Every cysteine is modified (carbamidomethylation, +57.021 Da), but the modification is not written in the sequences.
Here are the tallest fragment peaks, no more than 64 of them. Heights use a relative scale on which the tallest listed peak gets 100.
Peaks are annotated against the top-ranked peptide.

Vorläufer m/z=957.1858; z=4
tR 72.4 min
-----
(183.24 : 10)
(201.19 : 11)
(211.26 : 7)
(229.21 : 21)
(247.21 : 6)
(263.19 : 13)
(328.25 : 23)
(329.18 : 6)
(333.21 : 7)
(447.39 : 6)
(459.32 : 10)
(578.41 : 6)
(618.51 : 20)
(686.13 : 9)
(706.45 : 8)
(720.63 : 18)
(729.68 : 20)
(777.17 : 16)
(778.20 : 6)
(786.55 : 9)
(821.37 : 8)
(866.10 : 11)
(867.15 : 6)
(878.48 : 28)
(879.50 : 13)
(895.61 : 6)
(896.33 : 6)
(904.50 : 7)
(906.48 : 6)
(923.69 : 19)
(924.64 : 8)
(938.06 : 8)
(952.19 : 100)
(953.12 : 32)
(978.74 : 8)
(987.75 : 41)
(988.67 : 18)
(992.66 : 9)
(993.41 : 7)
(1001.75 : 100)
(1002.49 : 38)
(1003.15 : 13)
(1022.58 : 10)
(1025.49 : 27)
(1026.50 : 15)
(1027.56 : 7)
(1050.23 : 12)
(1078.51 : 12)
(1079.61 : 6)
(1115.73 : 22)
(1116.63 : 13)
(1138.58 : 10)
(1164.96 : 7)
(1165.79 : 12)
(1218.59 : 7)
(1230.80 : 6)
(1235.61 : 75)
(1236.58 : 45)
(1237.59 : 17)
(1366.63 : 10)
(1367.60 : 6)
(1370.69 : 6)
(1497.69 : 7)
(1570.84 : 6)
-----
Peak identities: 201.19: b2-H2O or y2-NH3 | 447.39: y4 | 578.41: y5 | 618.51: y11^2+ | 686.13: b13^2+ | 706.45: y6 | 729.68: b14^2+ | 777.17: b22^3+ or b15-H2O^2+ | 821.37: y7 | 866.10: b16^2+ | 878.48: y8 | 879.50: y8 isotope | 904.50: b9-H2O | 923.69: b17^2+ | 952.19: b18^2+ | 992.66: b19-H2O^2+ | 1001.75: b19^2+ | 1002.49: b28^3+ | 1025.49: y9 | 1026.50: y9 isotope | 1050.23: b20^2+ | 1078.51: b11 | 1079.61: b11 isotope | 1115.73: b21^2+ | 1138.58: y10 | 1164.96: b22^2+ | 1218.59: y11-NH3 | 1230.80: b23^2+ | 1235.61: y11 | 1236.58: y11 isotope | 1366.63: y12 | 1367.60: y12 isotope | 1370.69: b13 | 1497.69: y13 | 1570.84: b15
Candidates:
* AFITHAGSHGVYESICN(+0.98)GVPMVMMPLFGDQMDNAK (more likely than not)
Neutral mass: 3824.714 Da

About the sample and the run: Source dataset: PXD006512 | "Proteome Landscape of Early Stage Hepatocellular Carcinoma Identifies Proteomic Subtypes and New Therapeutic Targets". The sample was sourced from Homo sapiens. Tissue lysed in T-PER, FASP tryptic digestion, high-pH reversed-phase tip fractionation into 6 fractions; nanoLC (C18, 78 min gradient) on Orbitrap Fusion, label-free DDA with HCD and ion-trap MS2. Digestion protease: trypsin. Acquisition: HCD on Orbitrap Fusion. MS2 resolution: low (0.5 m/z tolerance).